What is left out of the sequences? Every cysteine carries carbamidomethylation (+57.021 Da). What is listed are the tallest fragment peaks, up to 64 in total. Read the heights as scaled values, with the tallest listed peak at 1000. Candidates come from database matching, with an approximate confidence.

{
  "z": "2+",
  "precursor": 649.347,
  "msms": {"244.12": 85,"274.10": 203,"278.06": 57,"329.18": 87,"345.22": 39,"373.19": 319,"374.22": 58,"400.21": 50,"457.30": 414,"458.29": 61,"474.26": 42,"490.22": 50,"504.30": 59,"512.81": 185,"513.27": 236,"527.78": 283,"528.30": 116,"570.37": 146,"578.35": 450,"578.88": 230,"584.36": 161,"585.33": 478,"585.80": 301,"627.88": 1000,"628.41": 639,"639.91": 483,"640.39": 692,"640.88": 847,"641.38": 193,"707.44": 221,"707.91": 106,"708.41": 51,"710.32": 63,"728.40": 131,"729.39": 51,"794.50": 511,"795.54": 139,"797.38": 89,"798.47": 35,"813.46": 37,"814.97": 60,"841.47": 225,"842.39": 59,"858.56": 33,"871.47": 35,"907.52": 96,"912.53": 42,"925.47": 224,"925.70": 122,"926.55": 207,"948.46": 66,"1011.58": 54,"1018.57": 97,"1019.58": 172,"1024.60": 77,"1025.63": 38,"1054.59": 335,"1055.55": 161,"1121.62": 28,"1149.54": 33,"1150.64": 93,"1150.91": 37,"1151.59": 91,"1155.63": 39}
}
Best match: [Carbamyl]-VMVMSHLGRPK
Confidence in the match: probable, 85%
Not ruled out: anything else - unlikely, 15%
Mods: carbamylation on the N-terminus; Molecular formula: C55H96N18O14S2; Intensity explained: 47%; Cleavages seen: 10 of 10; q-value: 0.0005; Source protein: Phosphoglycerate kinase (pgk, A0A1E7YWR9); Position in protein: 55-65; Taxon: Acidithiobacillus caldus; Precursor neutral mass: 1296.679 Da; Stretches of unproven order: none
Ion assignments: {"y2": 244.12, "y3": 400.21, "y4": 457.30, "y5": 570.37, "y6": 707.44, "y7": 794.50, "y8": 925.47, "y9": 1024.60, "y9++": 513.27, "y10": 1155.63, "y10++": 578.35, "b2": 274.10, "b3": 373.19, "b4": 504.30, "b6": 728.40, "b7": 841.47, "b9": 1054.59, "b9++": 527.78, "b10": 1151.59, "y8-H2O": 907.52, "b6-H2O": 710.32, "a3": 345.22, "a7": 813.46, "parent-H2O++": 640.39, "b3 isotope": 374.22, "y4 isotope": 458.29, "b6 isotope": 729.39, "y7 isotope": 795.54, "b7 isotope": 842.39, "y9 isotope": 1025.63, "b9 isotope": 1055.55}

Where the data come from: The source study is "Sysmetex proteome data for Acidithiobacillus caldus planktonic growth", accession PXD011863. The sample originates from Acidithiobacillus caldus. Part of a biomining project studying planktonic and mineral-attached (biofilm) cells of acidophilic bacteria during chalcopyrite bioleaching, alone or in combinations and inoculation orders. This dataset holds proteomes of planktonic Acidithiobacillus caldus cells. Peptides were generated by digestion with trypsin. Which instrument? LTQ Orbitrap Elite. Fragment m/z values are accurate only to about 0.5.